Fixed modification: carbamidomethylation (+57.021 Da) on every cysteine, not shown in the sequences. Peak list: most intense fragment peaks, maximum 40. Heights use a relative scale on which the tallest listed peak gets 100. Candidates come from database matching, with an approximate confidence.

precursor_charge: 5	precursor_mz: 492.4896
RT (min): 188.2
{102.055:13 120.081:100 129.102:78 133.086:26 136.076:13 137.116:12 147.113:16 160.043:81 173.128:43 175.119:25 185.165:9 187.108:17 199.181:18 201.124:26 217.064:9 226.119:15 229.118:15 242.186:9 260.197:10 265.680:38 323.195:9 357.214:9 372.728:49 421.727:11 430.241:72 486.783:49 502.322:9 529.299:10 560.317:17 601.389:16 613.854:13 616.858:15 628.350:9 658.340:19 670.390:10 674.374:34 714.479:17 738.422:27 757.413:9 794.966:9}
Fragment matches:
| m/z | ion |
|---|---|
| 120.081 | F immonium |
| 430.241 | y7^2 |
| 372.728 | y6^2 |
| 486.783 | y8^2 |
| 173.128 | a2 |
| 265.680 | y4^2 |
| 674.374 | y11^2 |
| 738.422 | y12^2 |
| 201.124 | b2 |
| 175.119 | y1 |
| 658.340 | b6 |
| 560.317 | y9^2 |
| 229.118 | int. EV |
| 616.858 | y10^2 |
| 102.055 | E immonium |
| 613.854 | b11^2 |
| 421.727 | y7-NH3^2 |
| 529.299 | b5 |
| 670.390 | b12^2 |
| 757.413 | b7 |
| 242.186 | int. LK |
| 794.966 | y13^2 |
| 323.195 | y5^2 |
| 628.350 | y5-NH3 |
| 357.214 | int. LKD |
Best hit: SLKEAEVLLKDLFLDVDKARR (high)
Modified residues: none; Elemental formula: C110H188N30O33; Cleavages seen: 15 of 20; Measured neutral mass: 2457.412 Da

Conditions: organism=Homo sapiens. Sample details: material: breast tumour tissue (FFPE) spiked with super-SILAC mix. The spectra were recorded with HCD fragmentation.